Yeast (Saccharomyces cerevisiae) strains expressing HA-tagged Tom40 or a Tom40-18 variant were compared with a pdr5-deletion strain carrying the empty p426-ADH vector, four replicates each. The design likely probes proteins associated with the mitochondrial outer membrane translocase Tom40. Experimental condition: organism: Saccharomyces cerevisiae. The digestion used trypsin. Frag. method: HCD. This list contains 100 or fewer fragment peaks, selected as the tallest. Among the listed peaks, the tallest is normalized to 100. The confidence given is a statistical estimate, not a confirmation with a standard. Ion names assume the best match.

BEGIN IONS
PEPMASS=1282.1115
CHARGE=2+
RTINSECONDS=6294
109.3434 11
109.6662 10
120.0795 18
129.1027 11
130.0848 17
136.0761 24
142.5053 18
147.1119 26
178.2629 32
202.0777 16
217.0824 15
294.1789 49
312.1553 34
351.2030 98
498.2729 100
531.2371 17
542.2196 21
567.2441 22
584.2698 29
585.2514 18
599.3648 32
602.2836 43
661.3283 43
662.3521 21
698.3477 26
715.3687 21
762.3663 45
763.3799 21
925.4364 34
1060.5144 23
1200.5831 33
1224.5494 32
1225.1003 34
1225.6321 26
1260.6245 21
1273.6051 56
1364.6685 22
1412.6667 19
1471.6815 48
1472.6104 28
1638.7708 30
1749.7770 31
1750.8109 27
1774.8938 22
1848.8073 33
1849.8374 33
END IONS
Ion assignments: y1 +K 147.1119 | y2 +F 294.1789 | y3 +G 351.2030 | y4 +F 498.2729 | y5 +Y 661.3283 | y7 +YT 925.4364 | y9 +FQ 1200.5831 | y11 +RD 1471.6815 | y13 +YD 1749.7770 | y17 2+ 1060.5144 | b2 +DT 217.0824 | b5 +LNS 531.2371 | b6 +A 602.2836 | b7 +I 715.3687 | b14 1638.7708 | y1-H2O 129.1027 | y1-NH3 130.0848 | b3-H2O 312.1553 | b6-H2O 584.2698 | b6-NH3 585.2514 | b7-NH3 698.3477 | precursor-NH3 2+ 1273.6051 | immonium F 120.0795 | immonium Y 136.0761
Best candidate: DTLNSAIVYDRDFQYTYFGFK [99%]
Calculated mass: 2562.2067 Da
Precursor error: +0.7 ppm
Matched intensity: 61%
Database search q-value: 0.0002
Neutral mass: 2562.208 Da